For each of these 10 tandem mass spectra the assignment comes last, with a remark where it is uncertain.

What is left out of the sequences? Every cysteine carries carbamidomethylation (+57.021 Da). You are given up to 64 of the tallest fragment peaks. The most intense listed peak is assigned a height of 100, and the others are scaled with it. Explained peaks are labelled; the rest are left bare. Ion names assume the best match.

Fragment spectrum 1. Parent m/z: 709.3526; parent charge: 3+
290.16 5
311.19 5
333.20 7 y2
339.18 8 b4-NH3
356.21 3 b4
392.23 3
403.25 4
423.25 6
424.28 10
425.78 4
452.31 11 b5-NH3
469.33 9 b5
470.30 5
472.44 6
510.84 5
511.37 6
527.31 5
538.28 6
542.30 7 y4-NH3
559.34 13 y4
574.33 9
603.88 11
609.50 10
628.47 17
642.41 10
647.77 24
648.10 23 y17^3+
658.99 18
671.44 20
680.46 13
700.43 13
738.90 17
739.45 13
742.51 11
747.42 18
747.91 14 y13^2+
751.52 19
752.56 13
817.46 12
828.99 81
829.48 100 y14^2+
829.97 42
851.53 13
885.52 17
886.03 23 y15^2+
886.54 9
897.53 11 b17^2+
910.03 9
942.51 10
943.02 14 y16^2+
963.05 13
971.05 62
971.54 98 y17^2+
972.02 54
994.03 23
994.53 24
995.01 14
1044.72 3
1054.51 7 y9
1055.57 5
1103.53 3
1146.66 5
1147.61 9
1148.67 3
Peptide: ALGNLYQQIADAN[Deamidated]GHPEWK
Assignment confidence: moderate, 70%
Next best: ALGNLYQQIADANGHPEWK at M+1 [very weak, 20%]

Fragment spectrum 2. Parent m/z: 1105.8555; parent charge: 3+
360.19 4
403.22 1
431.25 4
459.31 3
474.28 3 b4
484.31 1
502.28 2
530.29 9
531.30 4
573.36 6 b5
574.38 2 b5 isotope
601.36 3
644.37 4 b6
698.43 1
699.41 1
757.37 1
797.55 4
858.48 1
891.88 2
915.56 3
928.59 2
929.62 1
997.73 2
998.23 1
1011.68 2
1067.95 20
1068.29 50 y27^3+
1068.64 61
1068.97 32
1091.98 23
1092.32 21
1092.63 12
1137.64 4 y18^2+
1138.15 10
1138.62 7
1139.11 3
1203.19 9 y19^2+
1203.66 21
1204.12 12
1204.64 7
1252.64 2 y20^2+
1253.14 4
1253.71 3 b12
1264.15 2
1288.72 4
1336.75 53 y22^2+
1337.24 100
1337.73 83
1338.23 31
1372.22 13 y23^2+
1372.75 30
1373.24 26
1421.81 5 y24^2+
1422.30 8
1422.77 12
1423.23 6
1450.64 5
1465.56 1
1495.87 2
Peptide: [Carbamyl]-APDFVAPAVMPNNEIQEQFHFSQYIHDK
Assignment confidence: very weak, 35%
Next best: anything else [moderate, 65%]

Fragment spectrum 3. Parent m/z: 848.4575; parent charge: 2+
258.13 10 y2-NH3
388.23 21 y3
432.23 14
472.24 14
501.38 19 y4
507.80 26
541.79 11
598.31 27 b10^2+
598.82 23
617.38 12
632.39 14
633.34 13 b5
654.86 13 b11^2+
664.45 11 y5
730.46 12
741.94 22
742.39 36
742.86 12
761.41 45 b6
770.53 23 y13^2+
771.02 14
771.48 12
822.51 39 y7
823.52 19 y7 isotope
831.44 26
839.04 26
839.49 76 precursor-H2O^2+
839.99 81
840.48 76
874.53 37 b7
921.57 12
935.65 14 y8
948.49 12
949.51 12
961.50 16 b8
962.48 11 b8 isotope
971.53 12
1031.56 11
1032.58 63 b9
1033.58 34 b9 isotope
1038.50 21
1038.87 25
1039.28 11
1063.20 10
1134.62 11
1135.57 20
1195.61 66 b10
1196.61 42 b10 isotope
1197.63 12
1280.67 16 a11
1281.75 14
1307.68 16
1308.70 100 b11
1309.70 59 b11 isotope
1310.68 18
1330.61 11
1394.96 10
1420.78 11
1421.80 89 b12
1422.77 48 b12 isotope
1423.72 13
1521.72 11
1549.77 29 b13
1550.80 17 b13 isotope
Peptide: RYSPQ[Deamidated]QISAYILQK
Assignment confidence: moderate, 65%
Next best: RYSPQQ[Deamidated]ISAYILQK [very weak, 30%]

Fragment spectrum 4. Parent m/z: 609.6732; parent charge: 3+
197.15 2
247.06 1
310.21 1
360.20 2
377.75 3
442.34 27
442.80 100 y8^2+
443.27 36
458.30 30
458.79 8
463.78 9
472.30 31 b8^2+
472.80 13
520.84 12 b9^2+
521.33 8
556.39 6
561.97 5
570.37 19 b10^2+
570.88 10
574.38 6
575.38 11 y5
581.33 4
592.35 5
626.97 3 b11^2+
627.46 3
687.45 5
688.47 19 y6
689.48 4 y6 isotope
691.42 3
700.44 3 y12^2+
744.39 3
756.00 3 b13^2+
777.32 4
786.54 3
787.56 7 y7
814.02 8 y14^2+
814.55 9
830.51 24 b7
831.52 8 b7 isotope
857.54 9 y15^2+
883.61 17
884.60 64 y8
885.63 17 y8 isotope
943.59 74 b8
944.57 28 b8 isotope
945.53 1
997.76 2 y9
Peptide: ISNIRDMLPVLEQ[Deamidated]VAK
Assignment confidence: strong, 90%

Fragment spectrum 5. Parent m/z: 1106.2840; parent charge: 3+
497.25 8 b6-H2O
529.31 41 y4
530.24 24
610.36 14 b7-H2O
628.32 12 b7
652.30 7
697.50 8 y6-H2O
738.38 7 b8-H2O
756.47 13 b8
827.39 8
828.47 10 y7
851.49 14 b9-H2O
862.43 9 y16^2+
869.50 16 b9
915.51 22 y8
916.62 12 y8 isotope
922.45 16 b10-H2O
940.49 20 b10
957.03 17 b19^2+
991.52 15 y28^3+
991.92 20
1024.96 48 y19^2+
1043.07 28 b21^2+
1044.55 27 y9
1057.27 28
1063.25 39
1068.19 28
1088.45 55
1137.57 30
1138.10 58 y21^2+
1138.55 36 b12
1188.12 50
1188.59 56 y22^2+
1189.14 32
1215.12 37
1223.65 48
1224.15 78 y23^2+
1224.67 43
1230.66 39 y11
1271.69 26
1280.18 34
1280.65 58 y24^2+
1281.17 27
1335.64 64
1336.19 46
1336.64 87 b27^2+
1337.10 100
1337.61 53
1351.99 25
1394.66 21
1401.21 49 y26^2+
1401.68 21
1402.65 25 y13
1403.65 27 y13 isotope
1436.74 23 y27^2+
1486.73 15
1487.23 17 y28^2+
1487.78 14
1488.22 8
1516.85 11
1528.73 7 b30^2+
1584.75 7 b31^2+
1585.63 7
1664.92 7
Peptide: ATAVTALQLATPKPEVAHLGDSVESLADRILK at M+2
Assignment confidence: very strong, 99%

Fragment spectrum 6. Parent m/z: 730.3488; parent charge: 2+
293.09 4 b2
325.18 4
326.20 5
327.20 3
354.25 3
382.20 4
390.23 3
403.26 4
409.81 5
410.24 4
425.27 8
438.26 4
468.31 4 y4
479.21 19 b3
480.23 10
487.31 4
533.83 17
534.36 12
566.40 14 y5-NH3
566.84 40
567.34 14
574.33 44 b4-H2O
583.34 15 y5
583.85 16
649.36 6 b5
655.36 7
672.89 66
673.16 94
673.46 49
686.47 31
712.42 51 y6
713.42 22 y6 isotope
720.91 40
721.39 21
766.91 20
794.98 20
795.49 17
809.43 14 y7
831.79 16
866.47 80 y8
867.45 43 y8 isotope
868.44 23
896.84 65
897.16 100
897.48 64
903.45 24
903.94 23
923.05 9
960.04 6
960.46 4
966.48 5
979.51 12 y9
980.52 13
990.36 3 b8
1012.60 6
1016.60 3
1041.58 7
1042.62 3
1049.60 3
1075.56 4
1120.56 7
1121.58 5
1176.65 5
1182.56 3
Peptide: YEWIGPEDVRGH at M+2
Assignment confidence: very strong, 99%

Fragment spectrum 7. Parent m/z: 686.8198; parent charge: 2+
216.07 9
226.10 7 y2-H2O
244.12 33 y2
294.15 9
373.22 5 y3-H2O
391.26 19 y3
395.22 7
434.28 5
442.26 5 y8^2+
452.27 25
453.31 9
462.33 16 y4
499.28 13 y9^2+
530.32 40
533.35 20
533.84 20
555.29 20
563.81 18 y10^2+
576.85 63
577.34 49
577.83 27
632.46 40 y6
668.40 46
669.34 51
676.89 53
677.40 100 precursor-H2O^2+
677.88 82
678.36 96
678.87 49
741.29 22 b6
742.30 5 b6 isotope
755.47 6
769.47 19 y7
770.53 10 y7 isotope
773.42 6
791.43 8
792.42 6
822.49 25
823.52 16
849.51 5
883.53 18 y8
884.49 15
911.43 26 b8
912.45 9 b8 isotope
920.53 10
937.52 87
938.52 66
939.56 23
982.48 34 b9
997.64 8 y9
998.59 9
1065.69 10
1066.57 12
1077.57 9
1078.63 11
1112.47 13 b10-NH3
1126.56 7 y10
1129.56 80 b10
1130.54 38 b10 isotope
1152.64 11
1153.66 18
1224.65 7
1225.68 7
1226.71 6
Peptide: DMQ[Deamidated]NNHGIAFPK
Assignment confidence: moderate, 80%
Next best: DMQN[Deamidated]NHGIAFPK [very weak, 15%]; DMQNN[Deamidated]HGIAFPK [very weak, 5%]

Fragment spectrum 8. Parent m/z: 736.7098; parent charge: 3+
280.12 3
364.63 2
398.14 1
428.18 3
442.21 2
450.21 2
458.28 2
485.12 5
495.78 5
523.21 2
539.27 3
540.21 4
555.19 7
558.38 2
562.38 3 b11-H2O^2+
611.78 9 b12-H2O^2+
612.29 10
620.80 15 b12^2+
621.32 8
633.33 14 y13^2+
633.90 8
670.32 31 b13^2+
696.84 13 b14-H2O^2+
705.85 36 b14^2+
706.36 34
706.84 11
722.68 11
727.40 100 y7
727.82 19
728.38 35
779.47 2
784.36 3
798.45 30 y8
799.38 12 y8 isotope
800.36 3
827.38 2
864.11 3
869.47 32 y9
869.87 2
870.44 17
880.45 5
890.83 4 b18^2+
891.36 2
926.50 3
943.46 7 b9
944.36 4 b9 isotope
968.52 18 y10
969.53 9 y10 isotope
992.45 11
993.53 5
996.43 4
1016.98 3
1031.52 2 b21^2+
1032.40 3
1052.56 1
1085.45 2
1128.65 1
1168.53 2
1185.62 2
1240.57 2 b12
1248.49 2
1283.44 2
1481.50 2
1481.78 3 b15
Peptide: IRDEADN[Deamidated]GAPTVVAAPDSPLAK
Assignment confidence: moderate, 75%
Next best: anything else [very weak, 25%]

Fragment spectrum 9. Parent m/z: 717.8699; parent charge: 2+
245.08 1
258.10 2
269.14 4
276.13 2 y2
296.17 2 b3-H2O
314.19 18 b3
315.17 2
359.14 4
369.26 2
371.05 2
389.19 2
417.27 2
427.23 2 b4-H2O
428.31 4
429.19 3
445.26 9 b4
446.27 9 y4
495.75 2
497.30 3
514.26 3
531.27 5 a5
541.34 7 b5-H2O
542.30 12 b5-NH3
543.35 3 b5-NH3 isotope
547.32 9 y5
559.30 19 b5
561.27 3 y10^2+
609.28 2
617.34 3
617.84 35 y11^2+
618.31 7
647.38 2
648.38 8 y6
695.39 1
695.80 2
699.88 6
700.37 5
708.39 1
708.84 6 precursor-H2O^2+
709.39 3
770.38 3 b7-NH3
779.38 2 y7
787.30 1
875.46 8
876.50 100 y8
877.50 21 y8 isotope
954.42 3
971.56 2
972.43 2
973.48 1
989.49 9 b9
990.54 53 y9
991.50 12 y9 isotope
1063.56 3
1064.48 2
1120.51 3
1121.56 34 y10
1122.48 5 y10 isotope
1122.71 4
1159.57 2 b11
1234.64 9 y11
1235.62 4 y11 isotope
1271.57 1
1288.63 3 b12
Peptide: SLIMNPMTTGLQ[Deamidated]K
Assignment confidence: very strong, 99%

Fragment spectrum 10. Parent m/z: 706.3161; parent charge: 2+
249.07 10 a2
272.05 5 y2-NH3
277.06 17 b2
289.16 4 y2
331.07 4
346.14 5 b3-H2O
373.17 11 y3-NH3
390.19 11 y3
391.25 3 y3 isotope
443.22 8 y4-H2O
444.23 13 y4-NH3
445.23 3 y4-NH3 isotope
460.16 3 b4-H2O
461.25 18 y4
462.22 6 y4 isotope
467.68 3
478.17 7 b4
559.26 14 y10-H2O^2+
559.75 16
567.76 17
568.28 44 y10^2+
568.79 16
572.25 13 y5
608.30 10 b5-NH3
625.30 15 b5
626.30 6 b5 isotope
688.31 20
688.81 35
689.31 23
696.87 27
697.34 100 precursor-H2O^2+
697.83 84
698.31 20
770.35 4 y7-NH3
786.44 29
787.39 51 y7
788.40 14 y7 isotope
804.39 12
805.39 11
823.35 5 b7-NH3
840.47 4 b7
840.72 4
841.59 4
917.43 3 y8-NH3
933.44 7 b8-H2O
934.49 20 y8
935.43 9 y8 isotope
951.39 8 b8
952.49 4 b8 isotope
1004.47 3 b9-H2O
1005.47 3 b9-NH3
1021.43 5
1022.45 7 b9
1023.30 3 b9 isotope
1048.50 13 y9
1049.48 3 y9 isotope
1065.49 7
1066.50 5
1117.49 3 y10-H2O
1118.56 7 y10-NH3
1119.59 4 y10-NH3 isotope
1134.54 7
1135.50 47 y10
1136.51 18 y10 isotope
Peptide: FESNFNTQ[Ammonia-loss]ATNR
Assignment confidence: moderate, 70%
Next best: anything else [very weak, 30%]

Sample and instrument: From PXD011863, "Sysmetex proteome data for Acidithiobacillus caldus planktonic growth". Species: Acidithiobacillus caldus. Enzymatic digestion was performed using trypsin. MS used: LTQ Orbitrap Elite. Expect fragment mass errors of up to 0.5 m/z.